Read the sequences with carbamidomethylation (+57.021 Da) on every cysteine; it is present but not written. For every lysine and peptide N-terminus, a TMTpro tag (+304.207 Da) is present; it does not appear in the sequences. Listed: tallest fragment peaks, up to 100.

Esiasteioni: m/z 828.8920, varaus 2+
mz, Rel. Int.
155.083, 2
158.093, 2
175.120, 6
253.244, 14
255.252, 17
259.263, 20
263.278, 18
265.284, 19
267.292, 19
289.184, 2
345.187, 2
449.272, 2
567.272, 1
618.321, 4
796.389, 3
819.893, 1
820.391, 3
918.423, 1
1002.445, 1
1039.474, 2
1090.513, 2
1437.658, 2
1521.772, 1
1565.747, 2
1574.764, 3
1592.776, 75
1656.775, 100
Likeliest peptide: M(ox)DATANDITNDR
Probability correct: 0.90
Next best: none close
Theoretical neutral mass: 1655.7746 Da
Intensity explained: 38%
Neutral mass: 1655.769 Da
Order not fixed by the main ion series: M1-D2, A3-T4, A5-D7, I8-D11
What each peak is: 158.09 is y1-NH3, 175.12 is y1, 567.27 is b2, 618.32 is y5, 819.89 is precursor-H2O²⁺, 820.39 is precursor-NH3²⁺, 918.42 is y8, 1002.45 is y9-NH3, 1039.47 is b7, 1090.51 is y10, 1656.78 is precursor

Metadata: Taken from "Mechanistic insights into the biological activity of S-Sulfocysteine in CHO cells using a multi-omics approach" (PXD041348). Biological source: Cricetulus griseus. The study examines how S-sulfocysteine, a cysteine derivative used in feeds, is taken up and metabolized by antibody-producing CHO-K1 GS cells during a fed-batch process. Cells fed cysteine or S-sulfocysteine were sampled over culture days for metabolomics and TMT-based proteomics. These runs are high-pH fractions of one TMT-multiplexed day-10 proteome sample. Experimental condition: run type: fraction series; strain: CHO-K1 GS; material: cells; extract: tryptic peptides, high pH reversed-phase fraction; fraction: fraction 1. Peptides were generated by digestion with trypsin. The measurements were made on timsTOF Pro.